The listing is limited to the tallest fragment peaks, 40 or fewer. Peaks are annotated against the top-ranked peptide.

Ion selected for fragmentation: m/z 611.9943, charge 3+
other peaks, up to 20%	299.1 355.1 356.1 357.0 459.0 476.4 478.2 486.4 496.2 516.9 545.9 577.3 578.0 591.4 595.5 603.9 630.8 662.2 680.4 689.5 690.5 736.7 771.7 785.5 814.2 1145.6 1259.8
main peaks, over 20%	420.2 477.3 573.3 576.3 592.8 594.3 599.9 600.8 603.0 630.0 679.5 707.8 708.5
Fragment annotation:
420.2  y4
477.3  y5
478.2  y5 13C
516.9  b9(2+)
573.3  b10(2+)
576.3  y6
577.3  b5
630.0  b11(2+)
679.5  b12(2+)
689.5  y7
707.8  b13(2+)
736.7  b14(2+)
785.5  y8-NH3
1145.6  b10
Match: LSFNDVQEVILVGGSTR
Chance of being right: 90%
Modifications: none | Chemical formula: C80H132N22O27 | Monoisotopic mass: 1832.9632 Da | Explained intensity: 55% | Protein's organism: Ceratopteris richardii | Neutral mass: 1832.961 Da | Residues whose order the peaks leave open: L1-D5, V6-V9, S15-R17

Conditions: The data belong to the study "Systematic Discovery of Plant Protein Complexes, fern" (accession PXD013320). The sample derives from Ceratopteris richardii. The digestion used trypsin. The measurements were made on Orbitrap Fusion. Expect fragment mass errors of up to 0.5 m/z.